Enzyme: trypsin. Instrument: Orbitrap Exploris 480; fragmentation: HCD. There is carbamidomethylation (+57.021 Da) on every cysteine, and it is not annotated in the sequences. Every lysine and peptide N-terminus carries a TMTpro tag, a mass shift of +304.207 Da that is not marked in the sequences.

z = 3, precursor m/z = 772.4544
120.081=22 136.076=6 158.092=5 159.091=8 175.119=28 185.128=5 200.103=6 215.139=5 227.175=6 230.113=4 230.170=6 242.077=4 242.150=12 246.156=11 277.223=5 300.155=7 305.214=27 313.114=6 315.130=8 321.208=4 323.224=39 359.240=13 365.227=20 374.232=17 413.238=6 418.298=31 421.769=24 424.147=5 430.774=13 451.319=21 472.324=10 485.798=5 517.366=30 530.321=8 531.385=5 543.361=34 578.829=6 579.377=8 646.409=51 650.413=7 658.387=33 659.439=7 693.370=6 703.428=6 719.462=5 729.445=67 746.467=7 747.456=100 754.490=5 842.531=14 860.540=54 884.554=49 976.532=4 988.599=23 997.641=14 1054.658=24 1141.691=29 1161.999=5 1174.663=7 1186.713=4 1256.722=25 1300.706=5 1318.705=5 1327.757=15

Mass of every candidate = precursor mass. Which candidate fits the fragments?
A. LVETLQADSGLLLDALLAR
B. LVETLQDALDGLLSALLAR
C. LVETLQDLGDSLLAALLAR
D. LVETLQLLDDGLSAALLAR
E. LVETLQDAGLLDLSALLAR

A fits best. The counts of b and y ions that match are 20 for A, 14 for B, 12 for C, 12 for D and 14 for E.

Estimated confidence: 99%
Matched peaks: 175.119 y1, 246.156 y2, 359.240 y3, 472.324 y4, 543.361 y5, 658.387 y6, 884.554 y8, 997.641 y9, 1054.658 y10, 1141.691 y11, 1256.722 y12, 1327.757 y13, 418.298 b1, 517.366 b2, 646.409 b3, 747.456 b4, 860.540 b5, 988.599 b6, 1174.663 b8, 1318.705 b10, 158.092 y1-NH3, 729.445 b4-H2O, 842.531 b5-H2O, 1300.706 b10-H2O, 719.462 a4, 185.128 internal-AL, 200.103 internal-QA, 215.139 internal-TL, 227.175 internal-LL, 242.150 internal-LQ, 300.155 internal-LDA, 315.130 internal-QAD, 413.238 internal-LLDA, 305.214 tag ion